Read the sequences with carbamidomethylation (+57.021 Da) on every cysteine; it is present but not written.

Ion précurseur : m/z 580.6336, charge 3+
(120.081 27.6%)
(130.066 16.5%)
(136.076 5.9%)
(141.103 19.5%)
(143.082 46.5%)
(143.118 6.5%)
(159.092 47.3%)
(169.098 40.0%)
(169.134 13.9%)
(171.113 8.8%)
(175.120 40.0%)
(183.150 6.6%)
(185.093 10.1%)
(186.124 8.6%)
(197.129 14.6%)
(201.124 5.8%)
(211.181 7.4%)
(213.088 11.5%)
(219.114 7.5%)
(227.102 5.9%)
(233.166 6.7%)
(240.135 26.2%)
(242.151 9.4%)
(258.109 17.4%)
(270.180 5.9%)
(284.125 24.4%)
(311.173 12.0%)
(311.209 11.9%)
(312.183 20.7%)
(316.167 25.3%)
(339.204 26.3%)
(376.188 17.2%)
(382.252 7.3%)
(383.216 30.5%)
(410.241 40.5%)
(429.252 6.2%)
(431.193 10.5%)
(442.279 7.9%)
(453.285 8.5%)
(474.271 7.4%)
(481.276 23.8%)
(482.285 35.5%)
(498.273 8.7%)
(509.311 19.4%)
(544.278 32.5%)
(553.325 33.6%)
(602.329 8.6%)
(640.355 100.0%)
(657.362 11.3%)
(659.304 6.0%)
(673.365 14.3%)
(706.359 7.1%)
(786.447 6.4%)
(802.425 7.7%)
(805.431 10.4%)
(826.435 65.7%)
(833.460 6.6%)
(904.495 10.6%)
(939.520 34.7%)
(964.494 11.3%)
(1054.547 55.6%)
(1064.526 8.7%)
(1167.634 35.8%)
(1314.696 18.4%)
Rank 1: AADPAFLDLWSAVAHR
How sure: 99%
Mods: none
Error: -0.1 ppm
Share of listed intensity explained: 68%
Backbone bonds with an ion: 13 of 15
Protein match: Uncharacterized protein (SRIMR7_26020, A0ABY3Z5L2)
Location: 126-141
Species: Streptomyces rimosus
Assigned peaks: 175.120 y1; 312.183 y2; 383.216 y3; 482.285 y4; 553.325 y5; 640.355 y6; 826.435 y7; 939.520 y8; 1054.547 y9; 1167.634 y10; 1314.696 y11; 143.082 b2; 258.109 b3; 141.103 internal-PA-CO; 143.118 internal-AV-CO; 169.098 internal-PA; 171.113 internal-AV; 185.093 internal-DP-CO; 213.088 internal-DP; 219.114 internal-AF; 242.151 internal-AVA; 284.125 internal-ADP; 316.167 internal-PAF; 376.188 internal-FLD; 429.252 internal-PAFL; 431.193 internal-DPAF; 544.278 internal-PAFLD; 657.362 internal-PAFLDL; 120.081 F immonium; 159.092 W immonium

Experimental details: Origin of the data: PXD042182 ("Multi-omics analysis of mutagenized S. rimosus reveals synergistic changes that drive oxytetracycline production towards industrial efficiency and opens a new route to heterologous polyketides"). The sample was taken from Streptomyces rimosus subsp. rimosus. Sample details: material: cells. Protease for the digest: trypsin. Measurements were performed with Q Exactive HF as the instrument. Processing: isotope clusters collapsed and converted to charge 1; other peaks left as measured.